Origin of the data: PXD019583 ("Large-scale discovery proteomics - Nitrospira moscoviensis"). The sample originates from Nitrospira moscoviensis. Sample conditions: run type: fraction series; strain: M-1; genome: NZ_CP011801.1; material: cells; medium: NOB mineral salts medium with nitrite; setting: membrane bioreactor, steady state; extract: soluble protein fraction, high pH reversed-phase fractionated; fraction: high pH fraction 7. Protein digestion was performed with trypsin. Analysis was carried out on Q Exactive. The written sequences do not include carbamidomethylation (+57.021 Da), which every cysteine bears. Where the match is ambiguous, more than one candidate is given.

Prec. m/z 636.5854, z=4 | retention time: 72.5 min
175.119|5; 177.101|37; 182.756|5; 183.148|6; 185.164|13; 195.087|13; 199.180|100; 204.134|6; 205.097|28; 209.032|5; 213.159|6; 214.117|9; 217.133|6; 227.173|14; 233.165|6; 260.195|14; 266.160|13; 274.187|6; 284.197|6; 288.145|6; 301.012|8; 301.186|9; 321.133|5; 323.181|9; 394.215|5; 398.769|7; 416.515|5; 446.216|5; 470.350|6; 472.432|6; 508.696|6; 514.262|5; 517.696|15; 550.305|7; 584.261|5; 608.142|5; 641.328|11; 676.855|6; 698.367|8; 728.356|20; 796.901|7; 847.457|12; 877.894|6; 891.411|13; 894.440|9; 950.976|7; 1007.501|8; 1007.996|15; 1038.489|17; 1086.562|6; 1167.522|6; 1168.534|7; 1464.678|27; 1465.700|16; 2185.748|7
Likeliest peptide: LIGFVNLGHKPSLEFYSHDELK
Estimated confidence: confident, 99%
Mods: none
Elemental formula: C119H179N29O33
Theoretical neutral mass: 2542.3220 Da
Precursor mass error: -3.7 ppm
Backbone bonds with an ion: 11 of 21
Source protein: histidine kinase (NITMOv2_1387, A0A0K2GAB1)
Location: 427-448
Neutral mass: 2542.312 Da
Residues whose order the peaks leave open: F4-V5, N6-H9, P11-L13, H18-E20, L21-K22
Marked peaks:
- 260.20: y(2)
- 641.33: y(5)
- 728.36: y(6)
- 891.41: y(7)
- 446.22: y(7)++
- 1038.49: y(8)
- 1167.52: y(9)
- 584.26: y(9)++
- 1464.68: y(12)
- 796.90: y(13)++
- 1007.50: y(17)++
- 227.17: b(2)
- 284.20: b(3)
- 199.18: a(2)
- 177.10: internal-GF-CO
- 195.09: internal-GH
- 205.10: internal-GF
- 214.12: internal-VN
- 266.16: internal-HK
- 323.18: internal-GHK
- 1008.00: y(17)++ isotope
- 1168.53: y(9) isotope